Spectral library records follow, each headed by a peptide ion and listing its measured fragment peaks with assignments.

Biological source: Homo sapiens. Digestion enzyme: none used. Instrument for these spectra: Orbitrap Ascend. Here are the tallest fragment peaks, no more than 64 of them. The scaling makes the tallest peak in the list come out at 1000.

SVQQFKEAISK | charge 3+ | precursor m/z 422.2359
mz: 1061.570, int: 1000 "y9-NH3"; mz: 159.113, int: 705 "a2";
mz: 642.373, int: 418; mz: 530.795, int: 289 "y9-H2O^2";
mz: 281.139, int: 246; mz: 129.103, int: 245 "y1-H2O";
mz: 203.103, int: 229; mz: 184.074, int: 216;
mz: 234.145, int: 175 "y2"; mz: 614.377, int: 156;
mz: 263.128, int: 150; mz: 120.081, int: 131 "imm(F)";
mz: 132.102, int: 122; mz: 261.156, int: 113;
mz: 150.059, int: 103; mz: 281.102, int: 103;
mz: 655.301, int: 97; mz: 539.800, int: 94 "y9^2";
mz: 219.135, int: 90; mz: 495.305, int: 85;
mz: 130.087, int: 82 "y1-NH3"; mz: 147.113, int: 81 "y1";
mz: 492.185, int: 77; mz: 173.129, int: 71;
mz: 467.265, int: 68; mz: 623.364, int: 66;
mz: 349.146, int: 65; mz: 161.097, int: 62;
mz: 418.268, int: 60 "y4"; mz: 187.108, int: 59 "b2";
mz: 828.439, int: 56; mz: 216.135, int: 56 "y2-H2O";
mz: 822.471, int: 55 "y7"; mz: 522.280, int: 55;
mz: 114.092, int: 54; mz: 133.032, int: 53;
mz: 300.066, int: 51; mz: 325.637, int: 49;
mz: 1130.631, int: 47; mz: 589.334, int: 47 "y10^2";
mz: 712.406, int: 47; mz: 467.305, int: 46;
mz: 827.446, int: 45; mz: 666.402, int: 44;
mz: 141.102, int: 44; mz: 411.740, int: 42 "y7^2";
mz: 347.229, int: 40 "y3"; mz: 128.082, int: 40;
mz: 136.076, int: 40; mz: 159.092, int: 39;
mz: 491.200, int: 39; mz: 528.967, int: 38;
mz: 644.304, int: 37; mz: 159.077, int: 37;
mz: 240.099, int: 37; mz: 239.115, int: 35;
mz: 242.048, int: 35; mz: 600.273, int: 35;
mz: 301.847, int: 34; mz: 199.109, int: 34;
mz: 173.092, int: 33; mz: 123.081, int: 32;
mz: 189.092, int: 32; mz: 298.622, int: 31
Estimated probability: 99%